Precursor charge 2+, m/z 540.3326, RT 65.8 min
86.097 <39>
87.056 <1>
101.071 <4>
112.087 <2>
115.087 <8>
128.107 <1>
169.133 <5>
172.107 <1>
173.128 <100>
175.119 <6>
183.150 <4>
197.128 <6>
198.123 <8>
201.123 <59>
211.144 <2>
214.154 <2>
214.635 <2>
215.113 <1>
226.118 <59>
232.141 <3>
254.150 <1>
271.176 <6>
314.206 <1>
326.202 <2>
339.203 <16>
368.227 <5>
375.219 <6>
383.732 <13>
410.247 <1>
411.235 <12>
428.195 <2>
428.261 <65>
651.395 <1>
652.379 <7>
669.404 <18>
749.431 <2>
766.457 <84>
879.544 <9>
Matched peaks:
175.119: y1+
232.141: y2+
428.261: y4+
271.176: y5++
669.404: y6+
766.457: y7+
383.732: y7++
879.544: y8+
201.123: b2+
314.206: b3+
215.113: y2-NH3+
411.235: y4-NH3+
652.379: y6-NH3+
749.431: y7-NH3+
375.219: y7-NH3++
173.128: a2+
169.133: int(PV-CO)
183.150: int(LP-CO)
197.128: int(PV)
198.123: int(PQ-CO)
211.144: int(LP)
226.118: int(PQ)
254.150: int(PVG)
339.203: int(LPQ)
86.097: imm L/I
101.071: imm Q
112.087: imm R-NH3
Sequences that fit:
* SILPQIPVGR (very high, 99%)
Mods: none
Chemical formula: C49H86N14O13
Precursor mass error: +0.7 ppm
Cleavages seen: 7 of 9
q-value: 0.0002
Source protein: 3-oxoacyl-[acyl-carrier-protein] reductase /acetoacetyl-CoA reductase (SAMN04488557_2761, A0A1I7NQ42)
Observed mass: 1078.651 Da
Residues the ladder does not order: S1-I2, P7-V8

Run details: The sample derives from Hyphomicrobium sp. MC8b. Cell pellets lysed in LDS buffer with bead beating; short SDS-PAGE, single gel band in-gel trypsin digestion; nanoLC C18 90-min gradient on Q Exactive HF, Top20 data-dependent HCD, label-free quantification. Conditions of this sample: strain: MC8b; material: cells; medium: mineral minimal medium; time: exponential phase; genome: PRJEB40967. Cleaved with trypsin. Tandem mass spectra were obtained on Q Exactive HF.